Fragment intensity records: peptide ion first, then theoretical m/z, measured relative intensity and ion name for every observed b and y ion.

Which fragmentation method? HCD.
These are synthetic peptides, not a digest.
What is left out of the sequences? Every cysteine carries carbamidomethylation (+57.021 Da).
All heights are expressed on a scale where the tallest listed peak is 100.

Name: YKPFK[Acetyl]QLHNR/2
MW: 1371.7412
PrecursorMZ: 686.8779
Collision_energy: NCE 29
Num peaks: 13
175.119 1 y1
289.162 4 y2
292.166 7 b2
419.238 1 y6(2+)
426.221 4 y3
492.772 4 y7(2+)
539.305 2 y4
541.299 100 y8(2+)
605.346 7 y9(2+)
667.363 6 y5
837.469 6 y6
984.537 6 y7
1081.590 54 y8

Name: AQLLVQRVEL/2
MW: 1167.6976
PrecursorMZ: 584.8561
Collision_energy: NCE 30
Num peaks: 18
132.102 3 y1
200.103 100 b2
261.145 4 y2
313.187 54 b3
405.253 5 b7(2+)
426.271 10 b4
428.766 1 y7(2+)
485.308 2 y8(2+)
516.314 11 y4
525.340 3 b5
549.338 1 y9(2+)
644.373 38 y5
743.441 70 y6
809.499 6 b7
856.525 70 y7
908.568 9 b8
969.609 78 y8
1037.610 3 b9

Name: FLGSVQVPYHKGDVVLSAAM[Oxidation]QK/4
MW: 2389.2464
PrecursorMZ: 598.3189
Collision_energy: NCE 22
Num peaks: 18
261.160 20 b2
326.160 5 y6(2+)
382.702 5 y7(2+)
493.244 7 y4
542.959 2 b15(3+)
553.956 5 y15(3+)
564.281 7 y5
580.654 5 b16(3+)
632.340 5 b6
651.313 22 y6
691.698 2 y19(3+)
710.705 100 y20(3+)
731.409 2 b7
748.400 12 y21(3+)
764.397 12 y7
813.936 5 b15(2+)
830.430 20 y15(2+)
879.964 2 y16(2+)